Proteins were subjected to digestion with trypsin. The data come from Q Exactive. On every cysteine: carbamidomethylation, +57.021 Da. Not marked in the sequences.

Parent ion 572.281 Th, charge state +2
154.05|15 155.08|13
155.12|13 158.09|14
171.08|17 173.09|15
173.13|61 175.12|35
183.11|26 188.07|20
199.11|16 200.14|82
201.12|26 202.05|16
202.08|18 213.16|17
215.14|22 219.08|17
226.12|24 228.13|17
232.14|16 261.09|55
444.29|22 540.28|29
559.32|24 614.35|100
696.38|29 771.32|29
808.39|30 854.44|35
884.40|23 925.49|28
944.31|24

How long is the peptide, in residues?
Residues: 11.

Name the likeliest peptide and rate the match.
AM[+15.9949]AGTHDVLGR, very high

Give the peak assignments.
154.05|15 [?] 155.08|13 [b2-CH4SO]
155.12|13 [?] 158.09|14 [y1-NH3]
171.08|17 [?] 173.09|15 [?]
173.13|61 [?] 175.12|35 [y1]
183.11|26 [?] 188.07|20 [?]
199.11|16 [?] 200.14|82 [?]
201.12|26 [?] 202.05|16 [?]
202.08|18 [?] 213.16|17 [?]
215.14|22 [?] 219.08|17 [b2]
226.12|24 [b3-CH4SO] 228.13|17 [?]
232.14|16 [y2] 261.09|55 [?]
444.29|22 [y4] 540.28|29 [precursor-CH4SO²⁺]
559.32|24 [y5] 614.35|100 [?]
696.38|29 [y6] 771.32|29 [?]
808.39|30 [?] 854.44|35 [y8]
884.40|23 [?] 925.49|28 [y9]
944.31|24 [?]

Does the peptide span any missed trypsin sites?
No, none.